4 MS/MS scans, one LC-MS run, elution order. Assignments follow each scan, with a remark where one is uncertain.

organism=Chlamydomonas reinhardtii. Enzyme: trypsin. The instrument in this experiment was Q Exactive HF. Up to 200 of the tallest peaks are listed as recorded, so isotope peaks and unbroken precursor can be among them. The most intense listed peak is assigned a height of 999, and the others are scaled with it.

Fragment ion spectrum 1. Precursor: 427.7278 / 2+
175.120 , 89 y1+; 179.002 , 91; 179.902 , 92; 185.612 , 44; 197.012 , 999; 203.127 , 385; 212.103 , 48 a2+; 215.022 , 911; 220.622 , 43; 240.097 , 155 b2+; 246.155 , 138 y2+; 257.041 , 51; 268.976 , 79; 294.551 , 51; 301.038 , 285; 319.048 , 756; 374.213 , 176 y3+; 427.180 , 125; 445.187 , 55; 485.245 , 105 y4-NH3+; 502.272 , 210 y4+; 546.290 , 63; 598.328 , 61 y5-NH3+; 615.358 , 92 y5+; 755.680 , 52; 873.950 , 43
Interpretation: (pyro)-QQLQQAR, 95%

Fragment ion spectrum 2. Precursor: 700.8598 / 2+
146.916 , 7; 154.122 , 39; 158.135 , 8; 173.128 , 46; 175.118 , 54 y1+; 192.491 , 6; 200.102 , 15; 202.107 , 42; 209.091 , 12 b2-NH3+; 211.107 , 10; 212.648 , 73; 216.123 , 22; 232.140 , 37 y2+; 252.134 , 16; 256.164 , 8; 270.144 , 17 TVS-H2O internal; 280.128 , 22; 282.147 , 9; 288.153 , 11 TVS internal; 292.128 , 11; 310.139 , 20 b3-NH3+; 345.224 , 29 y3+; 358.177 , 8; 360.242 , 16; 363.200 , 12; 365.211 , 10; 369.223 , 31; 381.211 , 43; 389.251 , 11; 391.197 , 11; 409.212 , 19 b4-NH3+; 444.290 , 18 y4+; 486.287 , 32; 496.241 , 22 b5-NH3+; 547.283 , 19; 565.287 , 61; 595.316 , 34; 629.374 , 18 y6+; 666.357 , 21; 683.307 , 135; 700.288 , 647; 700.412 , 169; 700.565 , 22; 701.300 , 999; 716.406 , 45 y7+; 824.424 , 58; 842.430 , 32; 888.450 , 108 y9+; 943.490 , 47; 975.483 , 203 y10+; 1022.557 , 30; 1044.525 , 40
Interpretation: QPTVSGDSGQVLGR, 99%

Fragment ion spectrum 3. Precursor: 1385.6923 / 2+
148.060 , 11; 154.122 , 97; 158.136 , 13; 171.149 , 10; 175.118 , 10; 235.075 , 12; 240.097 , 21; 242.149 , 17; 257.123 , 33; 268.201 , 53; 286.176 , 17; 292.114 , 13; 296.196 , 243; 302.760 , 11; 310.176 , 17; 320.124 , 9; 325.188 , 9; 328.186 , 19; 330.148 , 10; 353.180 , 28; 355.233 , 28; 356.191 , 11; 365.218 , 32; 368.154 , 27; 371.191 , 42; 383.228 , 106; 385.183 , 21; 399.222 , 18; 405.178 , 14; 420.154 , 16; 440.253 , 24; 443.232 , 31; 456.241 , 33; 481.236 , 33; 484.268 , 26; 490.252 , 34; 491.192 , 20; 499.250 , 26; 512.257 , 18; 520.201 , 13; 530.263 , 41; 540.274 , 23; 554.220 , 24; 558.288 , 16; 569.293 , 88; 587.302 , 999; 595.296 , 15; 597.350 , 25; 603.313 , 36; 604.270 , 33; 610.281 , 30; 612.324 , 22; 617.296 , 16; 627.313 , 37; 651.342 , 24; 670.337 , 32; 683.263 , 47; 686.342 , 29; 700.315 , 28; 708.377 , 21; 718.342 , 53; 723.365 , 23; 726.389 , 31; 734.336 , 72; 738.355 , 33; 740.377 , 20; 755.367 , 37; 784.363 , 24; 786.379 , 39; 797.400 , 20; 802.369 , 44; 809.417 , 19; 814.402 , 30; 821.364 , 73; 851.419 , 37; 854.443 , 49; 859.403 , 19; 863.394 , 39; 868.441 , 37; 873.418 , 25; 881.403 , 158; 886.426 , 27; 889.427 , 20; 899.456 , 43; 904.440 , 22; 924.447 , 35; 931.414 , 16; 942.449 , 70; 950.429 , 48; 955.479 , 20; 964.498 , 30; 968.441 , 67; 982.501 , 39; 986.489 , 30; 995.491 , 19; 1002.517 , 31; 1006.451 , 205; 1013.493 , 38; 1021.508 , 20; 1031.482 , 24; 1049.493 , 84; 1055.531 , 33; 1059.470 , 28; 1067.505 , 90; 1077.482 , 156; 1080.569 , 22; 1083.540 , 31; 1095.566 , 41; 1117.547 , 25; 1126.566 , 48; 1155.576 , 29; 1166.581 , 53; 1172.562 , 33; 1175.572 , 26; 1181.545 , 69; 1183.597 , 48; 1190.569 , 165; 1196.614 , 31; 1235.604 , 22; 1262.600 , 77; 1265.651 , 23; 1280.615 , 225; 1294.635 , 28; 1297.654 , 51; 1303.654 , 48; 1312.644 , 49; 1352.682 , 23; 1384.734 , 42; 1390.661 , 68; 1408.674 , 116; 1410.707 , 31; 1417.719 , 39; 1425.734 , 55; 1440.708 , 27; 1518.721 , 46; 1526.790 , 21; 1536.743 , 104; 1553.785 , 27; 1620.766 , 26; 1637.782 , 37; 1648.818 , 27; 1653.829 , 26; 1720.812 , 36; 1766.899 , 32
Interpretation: not identified

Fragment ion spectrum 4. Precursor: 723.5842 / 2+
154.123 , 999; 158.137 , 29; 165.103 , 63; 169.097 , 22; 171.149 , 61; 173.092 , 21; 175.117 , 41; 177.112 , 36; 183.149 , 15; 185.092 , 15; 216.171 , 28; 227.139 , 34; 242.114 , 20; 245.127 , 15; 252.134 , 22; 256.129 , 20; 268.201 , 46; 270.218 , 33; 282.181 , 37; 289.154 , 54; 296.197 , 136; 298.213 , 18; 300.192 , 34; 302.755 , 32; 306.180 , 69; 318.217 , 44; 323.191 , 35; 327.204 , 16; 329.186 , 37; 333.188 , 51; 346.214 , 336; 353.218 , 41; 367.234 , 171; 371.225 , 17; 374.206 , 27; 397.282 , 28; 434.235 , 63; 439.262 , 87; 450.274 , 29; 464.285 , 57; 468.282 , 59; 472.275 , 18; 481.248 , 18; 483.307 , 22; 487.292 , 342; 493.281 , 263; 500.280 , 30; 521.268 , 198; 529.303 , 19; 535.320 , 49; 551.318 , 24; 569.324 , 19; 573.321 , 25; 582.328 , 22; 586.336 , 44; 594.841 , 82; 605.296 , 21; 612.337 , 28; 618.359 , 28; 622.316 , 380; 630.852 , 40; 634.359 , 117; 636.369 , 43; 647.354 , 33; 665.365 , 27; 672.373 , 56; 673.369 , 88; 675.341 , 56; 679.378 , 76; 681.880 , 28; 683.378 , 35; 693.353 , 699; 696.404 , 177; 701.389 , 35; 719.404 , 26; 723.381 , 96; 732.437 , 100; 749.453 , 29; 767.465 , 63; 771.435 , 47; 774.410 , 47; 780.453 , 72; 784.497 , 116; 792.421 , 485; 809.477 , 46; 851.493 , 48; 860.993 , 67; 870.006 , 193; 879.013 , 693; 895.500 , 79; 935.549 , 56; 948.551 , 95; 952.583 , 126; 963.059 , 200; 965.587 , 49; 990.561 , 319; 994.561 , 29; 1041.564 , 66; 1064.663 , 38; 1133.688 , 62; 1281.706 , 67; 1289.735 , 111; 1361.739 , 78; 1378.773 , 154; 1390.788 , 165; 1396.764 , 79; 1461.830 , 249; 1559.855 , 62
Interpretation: no reliable match